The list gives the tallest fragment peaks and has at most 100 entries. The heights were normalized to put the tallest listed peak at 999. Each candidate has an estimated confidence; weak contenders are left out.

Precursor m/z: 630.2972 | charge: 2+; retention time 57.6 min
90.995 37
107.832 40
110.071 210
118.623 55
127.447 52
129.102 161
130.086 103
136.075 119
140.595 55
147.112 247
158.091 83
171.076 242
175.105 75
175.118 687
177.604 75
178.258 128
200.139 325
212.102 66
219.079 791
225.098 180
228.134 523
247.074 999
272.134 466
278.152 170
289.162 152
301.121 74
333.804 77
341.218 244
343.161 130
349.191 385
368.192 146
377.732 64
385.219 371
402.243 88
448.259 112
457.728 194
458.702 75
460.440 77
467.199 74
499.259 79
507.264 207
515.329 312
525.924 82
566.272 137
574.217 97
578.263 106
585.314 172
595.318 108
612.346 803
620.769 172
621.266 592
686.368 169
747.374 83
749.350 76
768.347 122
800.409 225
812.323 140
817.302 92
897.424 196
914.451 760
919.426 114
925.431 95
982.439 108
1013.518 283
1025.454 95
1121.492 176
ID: DMVNNTHVAMK (confidence 0.99)
Modified residues: none; Calculated monoisotopic mass: 1258.5798 Da; Intensity explained: 41%; Bond coverage: 9 of 10; Neutral mass: 1258.580 Da; Order not fixed by the main ion series: D1-M2
Peaks accounted for: 247.074 = b2; 219.079 = a2; 914.451 = y8; 349.191 = y3; 1013.518 = y9; 147.112 = y1; 800.409 = y7; 110.071 = imm H; 507.264 = y9^2; 897.424 = y8-NH3; 457.728 = y8^2; 585.314 = y5; 278.152 = y2; 686.368 = y6; 129.102 = y1-H2O; 812.323 = b7; 448.259 = y4; 982.439 = b9; 130.086 = y1-NH3; 467.199 = internal NNTH

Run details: Recorded for this sample: organism: Saccharomyces cerevisiae. Cleavage enzyme: trypsin. The data were collected using HCD fragmentation.